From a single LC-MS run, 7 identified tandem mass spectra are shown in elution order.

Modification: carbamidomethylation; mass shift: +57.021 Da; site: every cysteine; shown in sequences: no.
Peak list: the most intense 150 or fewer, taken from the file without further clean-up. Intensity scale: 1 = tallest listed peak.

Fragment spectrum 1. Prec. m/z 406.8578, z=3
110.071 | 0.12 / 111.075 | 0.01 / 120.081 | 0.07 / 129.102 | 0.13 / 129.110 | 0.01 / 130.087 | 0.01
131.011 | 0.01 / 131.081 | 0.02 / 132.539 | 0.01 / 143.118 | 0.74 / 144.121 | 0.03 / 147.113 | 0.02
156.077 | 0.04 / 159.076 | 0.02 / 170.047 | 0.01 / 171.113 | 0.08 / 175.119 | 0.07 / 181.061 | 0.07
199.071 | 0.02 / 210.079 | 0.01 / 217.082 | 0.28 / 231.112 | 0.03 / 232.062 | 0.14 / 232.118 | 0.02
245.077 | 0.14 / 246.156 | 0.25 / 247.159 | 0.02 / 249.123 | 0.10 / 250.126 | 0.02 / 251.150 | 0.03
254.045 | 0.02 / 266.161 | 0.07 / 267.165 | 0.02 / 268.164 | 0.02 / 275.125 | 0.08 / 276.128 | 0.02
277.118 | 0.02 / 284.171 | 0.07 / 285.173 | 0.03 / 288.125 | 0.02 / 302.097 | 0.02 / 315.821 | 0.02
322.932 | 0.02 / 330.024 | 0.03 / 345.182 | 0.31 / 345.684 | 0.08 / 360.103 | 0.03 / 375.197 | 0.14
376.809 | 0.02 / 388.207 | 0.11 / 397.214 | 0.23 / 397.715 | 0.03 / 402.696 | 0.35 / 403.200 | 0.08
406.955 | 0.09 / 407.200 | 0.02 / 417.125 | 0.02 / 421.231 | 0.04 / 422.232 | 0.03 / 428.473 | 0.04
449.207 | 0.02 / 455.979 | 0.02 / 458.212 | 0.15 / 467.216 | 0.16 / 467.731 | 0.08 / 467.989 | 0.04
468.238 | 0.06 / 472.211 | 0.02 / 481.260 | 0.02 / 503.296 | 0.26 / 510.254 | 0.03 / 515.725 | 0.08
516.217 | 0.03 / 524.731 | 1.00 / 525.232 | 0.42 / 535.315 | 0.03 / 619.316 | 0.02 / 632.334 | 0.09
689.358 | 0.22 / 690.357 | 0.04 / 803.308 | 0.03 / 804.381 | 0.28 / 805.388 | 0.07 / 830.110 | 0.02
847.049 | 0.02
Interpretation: GLDEDGEKEAR (0.99)
Protein: Alpha-2-macroglobulin receptor-associated protein (LRPAP1, P30533)
Peak annotations:
y_1: 175.119
y_2: 246.156
y_3: 375.197
y_4: 503.296
y_5: 632.334
y_6: 689.358
y_6++: 345.182
y_7: 804.381
y_7++: 402.696
y_8++: 467.216
y_9++: 524.731
b_2: 171.113
y_8-H2O++: 458.212
y_9-H2O++: 515.725
y_9-NH3++: 516.217
a_2: 143.118
internal DE-CO: 217.082
internal DE: 245.077
internal EDG: 302.097
internal DED: 360.103
internal DEDG: 417.125
a_2 isotope: 144.121
y_2 isotope: 247.159
y_6++ isotope: 345.684
y_7++ isotope: 403.200
y_9++ isotope: 525.232
y_6 isotope: 690.357
y_7 isotope: 805.388

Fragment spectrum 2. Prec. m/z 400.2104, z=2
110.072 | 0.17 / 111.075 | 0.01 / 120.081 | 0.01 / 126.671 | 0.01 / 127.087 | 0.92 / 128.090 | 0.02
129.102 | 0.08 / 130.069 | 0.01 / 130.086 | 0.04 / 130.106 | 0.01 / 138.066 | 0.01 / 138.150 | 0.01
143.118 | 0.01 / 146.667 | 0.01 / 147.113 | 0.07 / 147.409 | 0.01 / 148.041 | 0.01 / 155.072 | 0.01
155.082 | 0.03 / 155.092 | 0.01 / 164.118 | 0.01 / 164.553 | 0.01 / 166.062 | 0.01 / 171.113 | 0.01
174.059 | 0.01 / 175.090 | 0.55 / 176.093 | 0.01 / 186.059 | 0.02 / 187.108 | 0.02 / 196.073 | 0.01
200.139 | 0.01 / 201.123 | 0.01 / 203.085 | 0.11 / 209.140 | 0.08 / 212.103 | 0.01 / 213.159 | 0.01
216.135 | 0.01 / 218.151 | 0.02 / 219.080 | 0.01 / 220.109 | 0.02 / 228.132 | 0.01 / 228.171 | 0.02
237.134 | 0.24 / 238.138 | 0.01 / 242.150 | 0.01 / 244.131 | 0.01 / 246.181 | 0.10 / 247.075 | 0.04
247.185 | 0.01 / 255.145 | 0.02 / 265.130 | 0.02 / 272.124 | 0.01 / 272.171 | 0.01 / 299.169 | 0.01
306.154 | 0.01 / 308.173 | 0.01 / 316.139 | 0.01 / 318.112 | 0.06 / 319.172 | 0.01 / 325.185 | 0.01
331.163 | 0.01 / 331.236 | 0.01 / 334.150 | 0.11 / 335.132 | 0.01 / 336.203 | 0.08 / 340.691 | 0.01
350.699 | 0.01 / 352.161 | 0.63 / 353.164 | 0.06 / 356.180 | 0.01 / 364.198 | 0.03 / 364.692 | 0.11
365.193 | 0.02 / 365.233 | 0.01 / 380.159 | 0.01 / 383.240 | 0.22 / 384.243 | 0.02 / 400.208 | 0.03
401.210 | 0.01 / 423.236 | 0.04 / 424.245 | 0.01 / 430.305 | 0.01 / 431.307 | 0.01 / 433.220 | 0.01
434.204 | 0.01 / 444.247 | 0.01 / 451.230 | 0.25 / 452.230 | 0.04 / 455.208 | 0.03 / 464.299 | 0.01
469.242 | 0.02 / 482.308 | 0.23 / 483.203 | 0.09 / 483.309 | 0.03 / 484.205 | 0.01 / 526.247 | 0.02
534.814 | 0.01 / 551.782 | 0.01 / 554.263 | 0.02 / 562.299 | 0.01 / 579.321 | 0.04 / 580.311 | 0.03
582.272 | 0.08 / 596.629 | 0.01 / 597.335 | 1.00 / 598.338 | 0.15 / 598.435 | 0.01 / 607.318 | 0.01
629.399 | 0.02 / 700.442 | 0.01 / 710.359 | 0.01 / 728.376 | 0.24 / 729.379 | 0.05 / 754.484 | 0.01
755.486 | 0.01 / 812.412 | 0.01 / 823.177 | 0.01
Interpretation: AMDVHVK (0.99)
Protein: Prolow-density lipoprotein receptor-related protein 1 (LRP1, Q07954)
Peak annotations:
y_1: 147.113
y_2: 246.181
y_3: 383.240
y_4: 482.308
y_5: 597.335
y_5++: 299.169
y_6: 728.376
y_6++: 364.692
b_2: 203.085
b_3: 318.112
y_1-H2O: 129.102
y_1-NH3: 130.086
y_2-H2O: 228.171
y_4-H2O: 464.299
y_5-H2O: 579.321
y_5-NH3: 580.311
y_6-H2O: 710.359
y_6-NH3++: 356.180
a_2: 175.090
p++: 400.208
internal VH-CO: 209.140
internal MD-CO: 219.080
internal VH: 237.134
internal MD: 247.075
internal VHV: 336.203
internal DVH: 352.161
internal DVHV: 451.230
internal MDVH: 483.203
imm H: 110.072
imm H isotope: 111.075
y_1-H2O isotope: 130.106
a_2 isotope: 176.093
internal VH isotope: 238.138
y_2 isotope: 247.185
internal DVH isotope: 353.164
y_6++ isotope: 365.193
y_3 isotope: 384.243
internal DVHV isotope: 452.230
y_4 isotope: 483.309
internal MDVH isotope: 484.205
y_5 isotope: 598.338
y_6 isotope: 729.379

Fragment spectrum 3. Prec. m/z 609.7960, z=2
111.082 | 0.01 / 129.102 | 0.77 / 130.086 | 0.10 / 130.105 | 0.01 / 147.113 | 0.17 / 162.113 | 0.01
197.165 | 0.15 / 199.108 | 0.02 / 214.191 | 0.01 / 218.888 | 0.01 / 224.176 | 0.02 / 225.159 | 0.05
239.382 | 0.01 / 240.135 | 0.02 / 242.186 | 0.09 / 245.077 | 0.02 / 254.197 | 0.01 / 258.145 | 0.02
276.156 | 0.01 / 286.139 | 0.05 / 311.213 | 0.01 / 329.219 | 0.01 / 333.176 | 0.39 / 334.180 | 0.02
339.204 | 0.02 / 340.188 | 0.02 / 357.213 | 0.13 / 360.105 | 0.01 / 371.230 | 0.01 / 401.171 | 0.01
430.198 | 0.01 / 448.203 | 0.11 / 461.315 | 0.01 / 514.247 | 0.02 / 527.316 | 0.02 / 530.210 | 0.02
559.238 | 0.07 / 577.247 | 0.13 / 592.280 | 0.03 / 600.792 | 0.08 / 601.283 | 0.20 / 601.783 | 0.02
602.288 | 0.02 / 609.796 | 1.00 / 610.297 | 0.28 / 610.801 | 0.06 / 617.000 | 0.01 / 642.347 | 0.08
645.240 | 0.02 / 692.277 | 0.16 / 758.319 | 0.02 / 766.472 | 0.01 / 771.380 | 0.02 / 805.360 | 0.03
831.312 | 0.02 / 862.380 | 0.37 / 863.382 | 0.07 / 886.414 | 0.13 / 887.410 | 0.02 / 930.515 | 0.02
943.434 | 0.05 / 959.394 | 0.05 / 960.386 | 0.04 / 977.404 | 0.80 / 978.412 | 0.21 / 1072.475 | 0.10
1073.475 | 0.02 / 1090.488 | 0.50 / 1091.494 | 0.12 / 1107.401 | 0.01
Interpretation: KLDGLDEDGEK (0.99)
Protein: Alpha-2-macroglobulin receptor-associated protein (LRPAP1, P30533)
Peak annotations:
y_1: 147.113
y_2: 276.156
y_3: 333.176
y_4: 448.203
y_5: 577.247
y_6: 692.277
y_7: 805.360
y_8: 862.380
y_9: 977.404
y_10: 1090.488
b_2: 242.186
b_3: 357.213
b_5: 527.316
b_6: 642.347
b_7: 771.380
b_8: 886.414
b_9: 943.434
b_10: 1072.475
y_1-H2O: 129.102
y_1-NH3: 130.086
y_2-H2O: 258.145
y_4-H2O: 430.198
y_5-H2O: 559.238
y_9-H2O: 959.394
b_2-H2O: 224.176
b_2-NH3: 225.159
b_3-H2O: 339.204
b_3-NH3: 340.188
a_2: 214.191
a_3: 329.219
p-H2O++: 600.792
p-NH3++: 601.283
p++: 609.796
internal DE: 245.077
internal LDG: 286.139
internal DED: 360.105
y_1-H2O isotope: 130.105
y_3 isotope: 334.180
p-NH3++ isotope: 601.783
p-NH3++ 2nd isotope: 602.288
p++ isotope: 610.297
p++ 2nd isotope: 610.801
y_8 isotope: 863.382
b_8 isotope: 887.410
y_9 isotope: 978.412
b_10 isotope: 1073.475
y_10 isotope: 1091.494

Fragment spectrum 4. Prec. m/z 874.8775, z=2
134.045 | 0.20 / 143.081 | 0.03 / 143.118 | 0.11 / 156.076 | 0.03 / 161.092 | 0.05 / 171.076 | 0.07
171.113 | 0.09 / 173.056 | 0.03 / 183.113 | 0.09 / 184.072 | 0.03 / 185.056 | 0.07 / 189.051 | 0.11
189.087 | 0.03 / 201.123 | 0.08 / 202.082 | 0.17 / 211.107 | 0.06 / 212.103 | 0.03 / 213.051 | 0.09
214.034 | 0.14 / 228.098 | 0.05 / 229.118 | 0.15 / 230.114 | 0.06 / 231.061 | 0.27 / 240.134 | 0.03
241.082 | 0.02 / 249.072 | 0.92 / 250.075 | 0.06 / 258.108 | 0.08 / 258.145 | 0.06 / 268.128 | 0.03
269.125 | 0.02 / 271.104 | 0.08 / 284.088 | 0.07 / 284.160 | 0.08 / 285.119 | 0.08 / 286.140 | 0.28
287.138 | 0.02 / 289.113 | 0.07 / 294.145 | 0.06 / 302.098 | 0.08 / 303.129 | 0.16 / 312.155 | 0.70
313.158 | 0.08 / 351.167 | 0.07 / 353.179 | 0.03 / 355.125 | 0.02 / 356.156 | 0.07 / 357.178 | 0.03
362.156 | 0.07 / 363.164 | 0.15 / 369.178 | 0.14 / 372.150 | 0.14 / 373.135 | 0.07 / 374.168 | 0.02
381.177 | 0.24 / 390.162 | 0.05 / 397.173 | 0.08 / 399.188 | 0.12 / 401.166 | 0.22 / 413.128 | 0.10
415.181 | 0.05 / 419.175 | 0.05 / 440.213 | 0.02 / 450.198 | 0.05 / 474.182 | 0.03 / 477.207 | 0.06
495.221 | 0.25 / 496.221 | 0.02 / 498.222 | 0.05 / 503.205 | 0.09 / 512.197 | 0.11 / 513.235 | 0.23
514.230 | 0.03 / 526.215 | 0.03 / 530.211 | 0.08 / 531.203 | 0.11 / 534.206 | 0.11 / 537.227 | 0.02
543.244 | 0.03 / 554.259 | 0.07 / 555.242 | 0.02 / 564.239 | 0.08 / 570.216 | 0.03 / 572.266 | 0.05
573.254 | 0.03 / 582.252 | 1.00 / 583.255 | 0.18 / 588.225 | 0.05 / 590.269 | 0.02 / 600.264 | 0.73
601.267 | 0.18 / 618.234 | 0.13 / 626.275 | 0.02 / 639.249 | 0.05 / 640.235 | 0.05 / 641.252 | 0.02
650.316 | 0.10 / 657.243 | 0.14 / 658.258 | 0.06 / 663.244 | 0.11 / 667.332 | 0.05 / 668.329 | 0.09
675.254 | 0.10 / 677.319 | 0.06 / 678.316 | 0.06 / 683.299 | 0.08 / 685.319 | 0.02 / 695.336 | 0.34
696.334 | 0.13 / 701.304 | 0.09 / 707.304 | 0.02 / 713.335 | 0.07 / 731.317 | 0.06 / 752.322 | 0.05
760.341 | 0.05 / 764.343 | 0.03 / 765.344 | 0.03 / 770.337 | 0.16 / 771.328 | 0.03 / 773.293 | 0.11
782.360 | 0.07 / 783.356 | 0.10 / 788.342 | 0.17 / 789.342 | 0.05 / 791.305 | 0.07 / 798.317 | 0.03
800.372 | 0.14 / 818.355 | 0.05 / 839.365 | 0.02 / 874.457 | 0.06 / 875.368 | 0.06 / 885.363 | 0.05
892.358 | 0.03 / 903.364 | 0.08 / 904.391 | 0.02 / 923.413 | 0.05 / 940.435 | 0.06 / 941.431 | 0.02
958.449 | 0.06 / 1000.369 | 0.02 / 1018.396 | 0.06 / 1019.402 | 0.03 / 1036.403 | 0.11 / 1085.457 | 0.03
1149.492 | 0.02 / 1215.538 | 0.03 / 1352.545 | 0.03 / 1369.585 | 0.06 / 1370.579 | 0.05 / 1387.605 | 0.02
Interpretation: (-17.03)-QVTSNSLSGTQEDGLDD (0.99)
Protein: Alpha-2-macroglobulin receptor-associated protein (LRPAP1, P30533)
Peak annotations:
y_1: 134.045
y_2: 249.072
y_3: 362.156
y_4: 419.175
y_5: 534.206
y_6: 663.244
y_7: 791.305
y_8: 892.358
y_10: 1036.403
y_11: 1149.492
b_2: 211.107
b_3: 312.155
b_4: 399.188
b_5: 513.235
b_6: 600.264
b_7: 713.335
b_8: 800.372
b_10: 958.449
b_12: 1215.538
b_14: 1387.605
y_2-H2O: 231.061
y_4-H2O: 401.166
y_7-H2O: 773.293
y_10-H2O: 1018.396
b_3-H2O: 294.145
b_4-H2O: 381.177
b_5-H2O: 495.221
b_6-H2O: 582.252
b_7-H2O: 695.336
b_8-H2O: 782.360
b_8-NH3: 783.356
b_10-H2O: 940.435
b_14-H2O: 1369.585
a_2: 183.113
a_3: 284.160
a_6: 572.266
internal GL-CO: 143.118
internal TS-CO: 161.092
internal TS-H2O: 171.076
internal GL: 171.113
internal DG: 173.056
internal SN-H2O: 184.072
internal TS: 189.087
internal VT: 201.123
internal SN: 202.082
internal TQ-H2O: 212.103
internal LD: 229.118
internal TQ: 230.114
internal LSG-H2O: 240.134
internal QE: 258.108
internal LSG: 258.145
internal SNS-H2O: 271.104
internal EDG-H2O: 284.088
internal TSN-H2O: 285.119
internal DGL: 286.140
internal SNS: 289.113
internal EDG: 302.098
internal TSN: 303.129
internal QED-H2O: 355.125
internal QED: 373.135
internal SGTQ: 374.168
internal TSNS: 390.162
internal EDGL: 415.181
internal TQED: 474.182
y_2 isotope: 250.075
b_3 isotope: 313.158
b_5-H2O isotope: 496.221
b_6-H2O isotope: 583.255
b_6 isotope: 601.267
b_7-H2O isotope: 696.334
b_10-H2O isotope: 941.431
y_10-H2O isotope: 1019.402
b_14-H2O isotope: 1370.579

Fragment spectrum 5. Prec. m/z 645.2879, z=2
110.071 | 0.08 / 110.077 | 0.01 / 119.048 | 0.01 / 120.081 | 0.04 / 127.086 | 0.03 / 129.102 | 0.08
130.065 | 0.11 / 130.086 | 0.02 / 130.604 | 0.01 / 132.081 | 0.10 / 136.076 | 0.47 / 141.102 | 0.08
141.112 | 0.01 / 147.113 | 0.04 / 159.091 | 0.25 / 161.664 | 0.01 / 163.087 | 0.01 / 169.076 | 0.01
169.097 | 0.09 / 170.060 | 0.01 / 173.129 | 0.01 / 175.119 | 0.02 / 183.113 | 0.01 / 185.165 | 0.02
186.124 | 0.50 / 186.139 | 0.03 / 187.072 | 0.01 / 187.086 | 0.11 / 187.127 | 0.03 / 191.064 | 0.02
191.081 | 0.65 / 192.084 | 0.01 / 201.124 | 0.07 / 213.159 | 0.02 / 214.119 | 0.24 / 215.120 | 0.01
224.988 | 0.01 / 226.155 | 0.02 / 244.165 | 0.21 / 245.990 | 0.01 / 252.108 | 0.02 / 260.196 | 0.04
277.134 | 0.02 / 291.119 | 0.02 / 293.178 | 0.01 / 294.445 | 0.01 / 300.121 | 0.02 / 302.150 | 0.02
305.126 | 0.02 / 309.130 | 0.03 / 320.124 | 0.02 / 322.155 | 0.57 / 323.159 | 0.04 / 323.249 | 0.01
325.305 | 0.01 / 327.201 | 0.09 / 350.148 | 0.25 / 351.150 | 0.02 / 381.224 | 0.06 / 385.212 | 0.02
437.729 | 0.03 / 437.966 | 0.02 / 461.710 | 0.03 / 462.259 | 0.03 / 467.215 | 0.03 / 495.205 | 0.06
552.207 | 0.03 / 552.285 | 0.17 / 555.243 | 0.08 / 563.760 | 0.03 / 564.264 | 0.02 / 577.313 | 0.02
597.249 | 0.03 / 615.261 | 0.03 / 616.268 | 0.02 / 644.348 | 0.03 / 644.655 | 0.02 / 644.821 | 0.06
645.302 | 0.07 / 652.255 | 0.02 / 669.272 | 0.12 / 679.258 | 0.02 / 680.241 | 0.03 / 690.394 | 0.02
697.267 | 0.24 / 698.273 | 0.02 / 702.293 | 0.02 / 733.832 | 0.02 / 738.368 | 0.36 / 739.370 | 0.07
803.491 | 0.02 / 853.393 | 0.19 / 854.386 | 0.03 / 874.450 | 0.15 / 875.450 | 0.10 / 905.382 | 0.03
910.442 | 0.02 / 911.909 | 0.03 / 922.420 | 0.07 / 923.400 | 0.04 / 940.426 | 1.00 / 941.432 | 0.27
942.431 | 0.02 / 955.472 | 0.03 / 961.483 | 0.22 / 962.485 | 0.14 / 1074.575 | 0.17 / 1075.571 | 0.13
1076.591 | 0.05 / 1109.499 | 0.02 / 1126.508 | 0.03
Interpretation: YWSDWGNHPK (0.99)
Protein: Prolow-density lipoprotein receptor-related protein 1 (LRP1, Q07954)
Peak annotations:
y_1: 147.113
y_2: 244.165
y_3: 381.224
y_5: 552.285
y_6: 738.368
y_7: 853.393
y_8: 940.426
y_9: 1126.508
y_9++: 563.760
b_2: 350.148
b_4: 552.207
y_1-H2O: 129.102
y_1-NH3: 130.086
y_2-H2O: 226.155
y_8-H2O: 922.420
y_8-NH3: 923.400
y_8-H2O++: 461.710
y_9-NH3++: 555.243
a_2: 322.155
internal NH: 252.108
internal GNH: 309.130
internal WGNH: 495.205
imm H: 110.071
imm Y: 136.076
imm W: 159.091
a_2 isotope: 323.159
b_2 isotope: 351.150
y_9++ isotope: 564.264
y_6 isotope: 739.370
y_8 isotope: 941.432
y_8 2nd isotope: 942.431

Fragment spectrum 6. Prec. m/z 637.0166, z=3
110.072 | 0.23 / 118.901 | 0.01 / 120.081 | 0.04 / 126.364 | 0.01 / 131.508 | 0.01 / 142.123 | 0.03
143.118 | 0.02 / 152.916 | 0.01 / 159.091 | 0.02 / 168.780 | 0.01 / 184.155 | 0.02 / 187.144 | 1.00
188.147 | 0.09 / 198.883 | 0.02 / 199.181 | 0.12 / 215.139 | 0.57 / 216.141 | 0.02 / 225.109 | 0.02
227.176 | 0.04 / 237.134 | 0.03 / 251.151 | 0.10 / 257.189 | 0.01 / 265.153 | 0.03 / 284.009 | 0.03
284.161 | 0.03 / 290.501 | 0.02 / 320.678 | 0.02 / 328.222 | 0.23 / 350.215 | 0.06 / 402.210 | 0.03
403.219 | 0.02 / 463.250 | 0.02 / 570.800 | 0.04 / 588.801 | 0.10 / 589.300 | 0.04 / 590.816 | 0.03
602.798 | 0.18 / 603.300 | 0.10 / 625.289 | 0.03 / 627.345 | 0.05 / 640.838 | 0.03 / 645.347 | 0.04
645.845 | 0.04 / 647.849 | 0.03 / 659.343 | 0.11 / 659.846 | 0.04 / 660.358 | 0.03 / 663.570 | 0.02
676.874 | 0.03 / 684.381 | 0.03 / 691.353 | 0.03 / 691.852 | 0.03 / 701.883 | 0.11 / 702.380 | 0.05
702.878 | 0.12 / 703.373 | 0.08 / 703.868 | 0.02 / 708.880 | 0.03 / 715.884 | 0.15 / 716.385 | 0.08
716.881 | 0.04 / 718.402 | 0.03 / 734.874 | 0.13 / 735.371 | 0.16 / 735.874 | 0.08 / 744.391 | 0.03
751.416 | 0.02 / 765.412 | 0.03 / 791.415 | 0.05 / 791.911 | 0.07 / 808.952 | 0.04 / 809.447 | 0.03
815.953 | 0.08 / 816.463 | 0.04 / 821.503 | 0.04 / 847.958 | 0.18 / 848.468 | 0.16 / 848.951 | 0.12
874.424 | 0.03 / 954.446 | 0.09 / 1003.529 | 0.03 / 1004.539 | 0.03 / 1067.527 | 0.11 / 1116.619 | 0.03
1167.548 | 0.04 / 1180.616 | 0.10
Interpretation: TLLISTLHRPM(+15.99)DLHVF (0.99)
Protein: Prolow-density lipoprotein receptor-related protein 1 (LRP1, Q07954)
Peak annotations:
y_2: 265.153
y_3: 402.210
y_7: 874.424
y_10++: 640.838
y_11++: 691.353
y_12++: 734.874
y_13++: 791.415
y_14++: 847.958
b_2: 215.139
b_3: 328.222
y_12-CH4SO++: 702.878
y_14-CH4SO++: 815.953
a_2: 187.144
internal LL-CO: 199.181
internal LL: 227.176
internal HV: 237.134
internal LH: 251.151
imm H: 110.072
imm F: 120.081
a_2 isotope: 188.147
b_2 isotope: 216.141
y_11++ isotope: 691.852
y_12++ isotope: 735.371
y_12++ 2nd isotope: 735.874
y_13++ isotope: 791.911

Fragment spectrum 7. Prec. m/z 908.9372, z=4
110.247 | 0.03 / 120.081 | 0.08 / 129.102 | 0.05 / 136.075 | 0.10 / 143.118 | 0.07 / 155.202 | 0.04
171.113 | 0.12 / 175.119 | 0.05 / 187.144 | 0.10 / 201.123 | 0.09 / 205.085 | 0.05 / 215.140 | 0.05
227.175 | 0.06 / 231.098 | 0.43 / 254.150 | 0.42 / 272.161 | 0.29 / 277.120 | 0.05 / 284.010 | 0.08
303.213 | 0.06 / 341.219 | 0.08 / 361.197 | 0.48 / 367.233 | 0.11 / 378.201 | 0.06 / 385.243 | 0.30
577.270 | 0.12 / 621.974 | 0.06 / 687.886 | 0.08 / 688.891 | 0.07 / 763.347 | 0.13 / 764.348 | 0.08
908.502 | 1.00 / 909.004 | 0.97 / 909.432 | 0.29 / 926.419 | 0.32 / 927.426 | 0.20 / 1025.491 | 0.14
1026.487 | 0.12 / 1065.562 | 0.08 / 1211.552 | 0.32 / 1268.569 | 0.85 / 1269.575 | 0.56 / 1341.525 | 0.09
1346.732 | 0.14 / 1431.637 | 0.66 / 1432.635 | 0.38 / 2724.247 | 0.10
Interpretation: HMEVLRGHEFLSHPFAVTLYGGEVYWTDWR (0.90)
Protein: Prolow-density lipoprotein receptor-related protein 1 (LRP1, Q07954)
Peak annotations:
y_1: 175.119
y_2: 361.197
y_4: 577.270
y_5: 763.347
y_6: 926.419
y_7: 1025.491
y_9: 1211.552
y_10: 1268.569
y_11: 1431.637
internal AV-CO: 143.118
internal AV: 171.113
internal TL-CO: 187.144
internal LS: 201.123
internal TL: 215.140
internal AVT-H2O: 254.150
internal AVT: 272.161
internal EF: 277.120
internal TLY: 378.201
internal AVTL: 385.243
imm F: 120.081
imm Y: 136.075
y_5 isotope: 764.348
y_6 isotope: 927.426
y_7 isotope: 1026.487
y_10 isotope: 1269.575
y_11 isotope: 1432.635

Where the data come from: This one is from Homo sapiens. Fragmentation was done with HCD.